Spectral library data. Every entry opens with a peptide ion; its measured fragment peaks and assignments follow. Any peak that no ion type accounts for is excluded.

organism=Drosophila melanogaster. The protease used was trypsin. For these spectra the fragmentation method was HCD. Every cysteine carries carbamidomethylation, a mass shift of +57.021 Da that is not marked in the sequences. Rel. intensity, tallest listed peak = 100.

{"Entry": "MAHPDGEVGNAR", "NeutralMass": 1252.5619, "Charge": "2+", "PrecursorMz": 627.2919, "mzs": [110.072, 175.091, 175.120, 187.072, 209.104, 235.120, 322.134, 340.145, 417.222, 457.723, 516.290, 517.247, 526.252, 702.356, 817.385, 897.416, 914.437], "intensities": [69, 2, 8, 2, 4, 7, 12, 52, 2, 4, 5, 5, 5, 23, 11, 3, 100], "ion": ["imm(H)", "a2", "y1", "int(GE)", "int(AH)", "int(HP)", "b3-H2O", "b3", "y4", "y9++", "y5", "y10-H2O++", "y10++", "y7", "y8", "y9-NH3", "y9"]}
How sure: 0.99